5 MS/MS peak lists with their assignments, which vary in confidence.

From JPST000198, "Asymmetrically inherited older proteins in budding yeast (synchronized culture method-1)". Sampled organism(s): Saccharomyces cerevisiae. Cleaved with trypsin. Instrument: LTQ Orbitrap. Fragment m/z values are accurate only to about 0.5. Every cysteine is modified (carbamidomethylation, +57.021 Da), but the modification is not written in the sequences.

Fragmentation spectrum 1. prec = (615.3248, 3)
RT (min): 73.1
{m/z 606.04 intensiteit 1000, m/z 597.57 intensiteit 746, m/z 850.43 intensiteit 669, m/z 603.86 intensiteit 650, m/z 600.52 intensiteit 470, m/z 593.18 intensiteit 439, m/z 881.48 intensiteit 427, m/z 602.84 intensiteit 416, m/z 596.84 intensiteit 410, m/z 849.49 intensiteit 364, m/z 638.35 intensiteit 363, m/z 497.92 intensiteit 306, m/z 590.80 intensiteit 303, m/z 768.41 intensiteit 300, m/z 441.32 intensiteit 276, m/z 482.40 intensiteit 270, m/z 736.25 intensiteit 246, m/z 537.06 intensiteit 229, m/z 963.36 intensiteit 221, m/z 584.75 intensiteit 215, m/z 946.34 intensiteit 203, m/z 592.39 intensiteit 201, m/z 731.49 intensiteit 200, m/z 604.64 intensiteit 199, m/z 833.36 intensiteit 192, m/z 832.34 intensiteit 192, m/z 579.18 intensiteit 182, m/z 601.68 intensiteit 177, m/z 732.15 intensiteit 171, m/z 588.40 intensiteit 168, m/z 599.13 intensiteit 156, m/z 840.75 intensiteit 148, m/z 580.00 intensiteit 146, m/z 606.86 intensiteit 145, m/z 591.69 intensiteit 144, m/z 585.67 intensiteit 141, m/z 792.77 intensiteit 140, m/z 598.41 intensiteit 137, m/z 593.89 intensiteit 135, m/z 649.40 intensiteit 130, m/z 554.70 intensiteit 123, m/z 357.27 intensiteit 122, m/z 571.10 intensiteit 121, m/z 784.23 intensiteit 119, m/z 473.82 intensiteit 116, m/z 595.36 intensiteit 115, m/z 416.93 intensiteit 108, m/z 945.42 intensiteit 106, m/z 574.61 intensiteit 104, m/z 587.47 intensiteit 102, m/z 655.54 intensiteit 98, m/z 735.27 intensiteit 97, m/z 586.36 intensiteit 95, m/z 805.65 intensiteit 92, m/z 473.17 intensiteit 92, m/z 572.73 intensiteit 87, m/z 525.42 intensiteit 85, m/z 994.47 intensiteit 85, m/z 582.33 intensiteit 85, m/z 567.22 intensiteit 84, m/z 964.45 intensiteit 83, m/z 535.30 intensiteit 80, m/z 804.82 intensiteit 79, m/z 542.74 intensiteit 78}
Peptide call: DIKPSNLLLNSNCDLK
Est. probability: 0.50
Next best: DLKPSNLLINSNCDLK, 0.50
I/L variants: identical fragment masses.
Ions assigned (first sequence): {"y4+": 535.30, "y5+": 649.40, "y6+": 736.25, "y7+": 850.43, "y8+": 963.36, "y8++": 482.40, "y10++": 595.36, "b7+": 768.41, "b8+": 881.48, "b8++": 441.32, "b9+": 994.47, "b9++": 497.92, "b10++": 554.70, "b14++": 792.77, "b15++": 849.49, "y7-H2O+": 832.34, "y7-NH3+": 833.36, "b3+ or y3-H2O+": 357.27, "b13++ or y13-H2O++": 735.27, "y8+ M+1": 964.45}

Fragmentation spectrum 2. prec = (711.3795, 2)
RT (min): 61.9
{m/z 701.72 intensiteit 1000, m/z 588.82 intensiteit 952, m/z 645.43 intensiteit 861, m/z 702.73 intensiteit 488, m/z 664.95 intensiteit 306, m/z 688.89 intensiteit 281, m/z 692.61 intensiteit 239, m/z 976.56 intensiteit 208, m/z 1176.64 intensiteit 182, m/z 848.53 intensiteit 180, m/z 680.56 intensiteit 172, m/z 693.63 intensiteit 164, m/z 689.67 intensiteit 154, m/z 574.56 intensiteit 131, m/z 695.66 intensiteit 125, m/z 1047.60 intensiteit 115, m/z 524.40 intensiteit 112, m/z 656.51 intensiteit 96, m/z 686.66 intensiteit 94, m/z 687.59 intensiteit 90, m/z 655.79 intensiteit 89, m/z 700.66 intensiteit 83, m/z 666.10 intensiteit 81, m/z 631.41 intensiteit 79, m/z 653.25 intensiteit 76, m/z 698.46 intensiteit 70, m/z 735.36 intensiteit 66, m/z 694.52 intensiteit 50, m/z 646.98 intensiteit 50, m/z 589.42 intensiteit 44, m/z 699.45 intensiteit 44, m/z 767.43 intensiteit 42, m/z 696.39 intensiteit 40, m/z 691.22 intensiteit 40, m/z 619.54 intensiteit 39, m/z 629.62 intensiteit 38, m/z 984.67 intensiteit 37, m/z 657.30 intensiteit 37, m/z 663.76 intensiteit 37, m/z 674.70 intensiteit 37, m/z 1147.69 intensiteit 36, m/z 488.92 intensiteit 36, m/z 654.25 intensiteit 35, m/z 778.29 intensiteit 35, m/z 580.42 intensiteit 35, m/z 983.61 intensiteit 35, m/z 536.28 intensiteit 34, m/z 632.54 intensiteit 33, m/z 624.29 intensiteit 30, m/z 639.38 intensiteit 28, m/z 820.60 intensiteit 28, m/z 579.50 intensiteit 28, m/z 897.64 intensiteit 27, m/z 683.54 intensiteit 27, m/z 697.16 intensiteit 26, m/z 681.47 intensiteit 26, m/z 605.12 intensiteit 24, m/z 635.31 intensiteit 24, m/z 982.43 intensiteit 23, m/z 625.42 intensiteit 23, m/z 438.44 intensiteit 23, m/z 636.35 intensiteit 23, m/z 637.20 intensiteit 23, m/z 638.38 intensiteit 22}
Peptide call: RHELQALQAEIN
Est. probability: 0.99
Molecular formula: C60H100N20O20; Explained intensity: 35%; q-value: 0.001
Ions assigned: {"b4+": 536.28, "b6+": 735.36, "b7+": 848.53, "b8+": 976.56, "b9+": 1047.60, "b9++": 524.40, "b10+": 1176.64, "b10++": 588.82, "b11++": 645.43}

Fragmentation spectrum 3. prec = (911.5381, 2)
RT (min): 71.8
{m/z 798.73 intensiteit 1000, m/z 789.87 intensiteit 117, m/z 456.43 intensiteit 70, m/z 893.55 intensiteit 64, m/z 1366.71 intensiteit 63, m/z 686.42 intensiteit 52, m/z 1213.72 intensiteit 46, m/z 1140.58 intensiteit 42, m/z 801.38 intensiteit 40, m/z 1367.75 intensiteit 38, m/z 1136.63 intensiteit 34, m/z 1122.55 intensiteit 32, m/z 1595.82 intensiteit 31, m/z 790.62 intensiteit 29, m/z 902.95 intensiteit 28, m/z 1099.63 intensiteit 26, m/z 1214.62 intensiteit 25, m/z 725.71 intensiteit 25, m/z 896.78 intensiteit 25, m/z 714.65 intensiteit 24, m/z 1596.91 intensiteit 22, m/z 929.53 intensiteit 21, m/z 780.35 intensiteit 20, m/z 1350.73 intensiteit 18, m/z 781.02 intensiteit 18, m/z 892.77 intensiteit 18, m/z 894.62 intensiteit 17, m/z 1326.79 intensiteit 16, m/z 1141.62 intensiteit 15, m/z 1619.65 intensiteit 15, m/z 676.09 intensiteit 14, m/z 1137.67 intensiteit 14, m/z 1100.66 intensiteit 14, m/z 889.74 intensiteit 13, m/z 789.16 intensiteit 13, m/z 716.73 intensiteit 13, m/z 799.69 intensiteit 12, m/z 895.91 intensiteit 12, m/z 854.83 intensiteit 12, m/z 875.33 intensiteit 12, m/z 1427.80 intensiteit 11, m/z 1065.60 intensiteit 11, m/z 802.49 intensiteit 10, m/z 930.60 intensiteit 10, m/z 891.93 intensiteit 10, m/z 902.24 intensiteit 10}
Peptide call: IIPATINGLKDTEPIVK
Est. probability: 0.99
Molecular formula: C83H144N20O25; Explained intensity: 76%; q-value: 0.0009
Ions assigned: {"y6+": 686.42, "y7+": 801.38, "y8+": 929.53, "y10+": 1099.63, "y11+": 1213.72, "y13++": 714.65, "y15+": 1595.82, "y15++": 798.73, "b9+": 893.55, "b11+": 1136.63, "b13+": 1366.71, "y15-H2O++ or y15-NH3++": 789.87, "y7+ M+1": 802.49, "b9+ M+1": 894.62, "y8+ M+1": 930.60, "y10+ M+1": 1100.66, "b11+ M+1": 1137.67, "y11+ M+1": 1214.62, "b13+ M+1": 1367.75, "y15+ M+1": 1596.91}

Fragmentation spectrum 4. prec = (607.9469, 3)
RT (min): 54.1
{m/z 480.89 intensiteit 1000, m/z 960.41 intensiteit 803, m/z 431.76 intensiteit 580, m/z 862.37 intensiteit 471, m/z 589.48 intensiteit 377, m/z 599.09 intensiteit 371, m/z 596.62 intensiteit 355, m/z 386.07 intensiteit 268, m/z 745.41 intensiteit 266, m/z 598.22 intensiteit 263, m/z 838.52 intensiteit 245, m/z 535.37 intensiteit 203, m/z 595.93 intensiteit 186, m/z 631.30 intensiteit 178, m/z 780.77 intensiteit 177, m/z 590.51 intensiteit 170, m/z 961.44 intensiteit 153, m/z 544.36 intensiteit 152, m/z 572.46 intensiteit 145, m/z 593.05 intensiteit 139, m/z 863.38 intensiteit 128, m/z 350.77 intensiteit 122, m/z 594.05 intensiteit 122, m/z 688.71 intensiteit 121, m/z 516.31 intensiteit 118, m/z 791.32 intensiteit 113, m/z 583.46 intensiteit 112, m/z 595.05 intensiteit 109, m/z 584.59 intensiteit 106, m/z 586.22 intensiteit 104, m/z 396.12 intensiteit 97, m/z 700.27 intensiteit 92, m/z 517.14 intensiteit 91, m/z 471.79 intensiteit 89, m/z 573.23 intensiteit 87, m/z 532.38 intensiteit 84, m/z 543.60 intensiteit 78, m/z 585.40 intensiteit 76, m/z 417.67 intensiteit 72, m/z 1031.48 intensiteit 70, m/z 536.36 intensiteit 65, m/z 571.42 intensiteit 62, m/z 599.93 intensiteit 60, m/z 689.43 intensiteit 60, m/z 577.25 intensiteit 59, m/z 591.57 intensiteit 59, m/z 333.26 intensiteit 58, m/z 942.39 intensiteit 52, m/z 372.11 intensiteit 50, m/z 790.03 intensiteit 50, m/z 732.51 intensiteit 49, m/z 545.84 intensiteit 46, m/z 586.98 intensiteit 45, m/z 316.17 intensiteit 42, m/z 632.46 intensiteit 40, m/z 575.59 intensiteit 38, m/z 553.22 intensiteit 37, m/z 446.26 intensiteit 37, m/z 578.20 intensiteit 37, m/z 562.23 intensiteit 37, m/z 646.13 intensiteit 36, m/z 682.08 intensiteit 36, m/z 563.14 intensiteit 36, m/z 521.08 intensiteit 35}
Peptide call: HSSGYVCAPMTNAIADK
Est. probability: 0.99
Molecular formula: C76H120N22O26S2; Explained intensity: 51%; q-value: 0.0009
Ions assigned: {"y3+": 333.26, "y4+": 446.26, "y6+": 631.30, "y9+": 960.41, "y9++": 480.89, "y10+": 1031.48, "y10++": 516.31, "b7+": 791.32, "b7++": 396.12, "b8+": 862.37, "b8++": 431.76, "b10++": 545.84, "b13++": 688.71, "b14++": 745.41, "b15++": 780.77, "b16++": 838.52, "y11++ or b11++": 596.62, "y6+ M+1": 632.46, "y9+ M+1": 961.44}

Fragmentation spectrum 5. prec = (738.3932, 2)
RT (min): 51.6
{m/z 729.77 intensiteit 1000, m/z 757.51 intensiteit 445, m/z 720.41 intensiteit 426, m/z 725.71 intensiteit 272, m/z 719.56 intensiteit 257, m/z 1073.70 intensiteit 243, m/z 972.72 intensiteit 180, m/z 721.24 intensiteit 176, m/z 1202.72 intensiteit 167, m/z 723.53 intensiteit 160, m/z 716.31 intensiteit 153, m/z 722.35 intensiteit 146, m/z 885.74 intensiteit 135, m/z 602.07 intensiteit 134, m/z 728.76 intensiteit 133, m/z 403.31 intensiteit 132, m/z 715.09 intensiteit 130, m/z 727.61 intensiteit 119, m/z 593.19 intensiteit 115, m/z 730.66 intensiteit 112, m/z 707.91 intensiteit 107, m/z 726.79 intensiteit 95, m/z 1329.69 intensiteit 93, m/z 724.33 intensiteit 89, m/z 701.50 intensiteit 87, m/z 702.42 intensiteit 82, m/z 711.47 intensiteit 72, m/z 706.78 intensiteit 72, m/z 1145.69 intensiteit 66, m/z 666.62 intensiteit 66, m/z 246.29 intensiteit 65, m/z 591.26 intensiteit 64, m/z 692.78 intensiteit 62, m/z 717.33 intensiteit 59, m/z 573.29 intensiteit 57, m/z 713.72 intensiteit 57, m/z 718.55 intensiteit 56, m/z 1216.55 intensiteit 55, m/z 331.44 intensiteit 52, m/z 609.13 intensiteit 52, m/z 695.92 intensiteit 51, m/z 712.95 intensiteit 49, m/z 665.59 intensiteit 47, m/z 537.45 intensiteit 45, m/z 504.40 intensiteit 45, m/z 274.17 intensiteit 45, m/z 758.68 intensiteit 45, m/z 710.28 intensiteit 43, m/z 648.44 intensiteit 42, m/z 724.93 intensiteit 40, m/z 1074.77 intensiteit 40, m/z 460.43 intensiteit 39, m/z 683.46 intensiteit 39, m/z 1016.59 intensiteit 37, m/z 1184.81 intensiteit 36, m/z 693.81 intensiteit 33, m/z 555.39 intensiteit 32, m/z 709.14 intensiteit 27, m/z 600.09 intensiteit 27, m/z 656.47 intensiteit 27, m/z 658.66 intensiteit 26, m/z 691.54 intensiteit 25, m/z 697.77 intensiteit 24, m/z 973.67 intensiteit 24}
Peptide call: CLETSKPTVEALK
Est. probability: 0.99
Molecular formula: C63H110N16O22S; Explained intensity: 52%; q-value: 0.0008
Ions assigned: {"y3+": 331.44, "y4+": 460.43, "y7+": 757.51, "y8+": 885.74, "y9+": 972.72, "y10+": 1073.70, "y10++": 537.45, "y11+": 1202.72, "y11++": 602.07, "y12++": 658.66, "b2+": 274.17, "b3+": 403.31, "b4+": 504.40, "b5+": 591.26, "b6+": 719.56, "b9+": 1016.59, "b10+": 1145.69, "b11+": 1216.55, "b12+": 1329.69, "y11-H2O+": 1184.81, "b5-H2O+": 573.29, "b6-H2O+": 701.50, "a2+": 246.29, "a6+": 691.54, "precursor-H2O++": 729.77, "y7+ M+1": 758.68, "y9+ M+1": 973.67, "y10+ M+1": 1074.77}